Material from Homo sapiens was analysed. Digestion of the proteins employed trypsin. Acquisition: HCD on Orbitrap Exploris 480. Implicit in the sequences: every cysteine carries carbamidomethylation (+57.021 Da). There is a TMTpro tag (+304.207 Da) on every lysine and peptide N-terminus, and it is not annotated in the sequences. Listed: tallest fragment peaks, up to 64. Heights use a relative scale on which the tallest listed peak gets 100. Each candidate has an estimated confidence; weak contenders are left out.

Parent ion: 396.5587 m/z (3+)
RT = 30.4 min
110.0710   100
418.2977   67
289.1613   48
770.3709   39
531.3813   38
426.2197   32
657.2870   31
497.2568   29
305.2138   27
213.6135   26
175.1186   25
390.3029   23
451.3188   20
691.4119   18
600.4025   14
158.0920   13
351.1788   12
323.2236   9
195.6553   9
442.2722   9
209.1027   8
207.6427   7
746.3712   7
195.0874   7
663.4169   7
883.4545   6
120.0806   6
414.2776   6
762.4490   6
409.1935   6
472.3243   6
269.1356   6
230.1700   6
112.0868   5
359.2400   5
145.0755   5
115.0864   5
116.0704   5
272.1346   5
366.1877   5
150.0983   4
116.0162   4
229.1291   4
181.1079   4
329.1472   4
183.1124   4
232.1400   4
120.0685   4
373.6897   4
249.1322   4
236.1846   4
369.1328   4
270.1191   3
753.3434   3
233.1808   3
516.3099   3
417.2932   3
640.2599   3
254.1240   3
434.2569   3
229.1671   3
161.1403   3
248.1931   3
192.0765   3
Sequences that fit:
1) ILCAHGGR (confident)
Mods: only the fixed ones; Molecular formula: C44[13C]7H87N15[15N]2O13S; Calculated monoisotopic mass: 1186.6566 Da; Mass error: -1.9 ppm; Explained intensity: 74%; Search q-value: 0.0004; Protein match: Zinc finger CCCH-type antiviral protein 1 (ZC3HAV1, Q7Z2W4); Protein's organism: Homo sapiens; Order not fixed by the main ion series: none
Explained peaks:
110.0710   100 [immonium H]
418.2977   67 [b1+]
289.1613   48 [y3+]
770.3709   39 [y7+]
531.3813   38 [b2+]
426.2197   32 [y4+]
657.2870   31 [y6+]
497.2568   29 [y5+]
305.2138   27 [tag ion]
213.6135   26 [y4++]
175.1186   25 [y1+]
390.3029   23 [a1+]
451.3188   20 [unknown]
691.4119   18 [b3+]
600.4025   14 [unknown]
158.0920   13 [y1-NH3+]
351.1788   12 [unknown]
323.2236   9 [unknown]
195.6553   9 [unknown]
442.2722   9 [unknown]
209.1027   8 [internal AH]
207.6427   7 [unknown]
746.3712   7 [unknown]
195.0874   7 [internal HG]
663.4169   7 [a3+]
883.4545   6 [unknown]
120.0806   6 [unknown]
414.2776   6 [unknown]
762.4490   6 [b4+]
409.1935   6 [y4-NH3+]
472.3243   6 [unknown]
269.1356   6 [unknown]
230.1700   6 [unknown]
112.0868   5 [immonium R-NH3]
359.2400   5 [unknown]
145.0755   5 [unknown]
115.0864   5 [unknown]
116.0704   5 [unknown]
272.1346   5 [y3-NH3+]
366.1877   5 [unknown]
150.0983   4 [unknown]
116.0162   4 [unknown]
229.1291   4 [unknown]
181.1079   4 [internal AH-CO]
329.1472   4 [y6++]
183.1124   4 [unknown]
232.1400   4 [y2+]
120.0685   4 [unknown]
373.6897   4 [unknown]
249.1322   4 [y5++]
236.1846   4 [unknown]
369.1328   4 [internal CAH]
270.1191   3 [unknown]
753.3434   3 [y7-NH3+]
233.1808   3 [unknown]
516.3099   3 [unknown]
417.2932   3 [unknown]
640.2599   3 [y6-NH3+]
254.1240   3 [unknown]
434.2569   3 [unknown]
229.1671   3 [unknown]
161.1403   3 [unknown]
248.1931   3 [unknown]
192.0765   3 [unknown]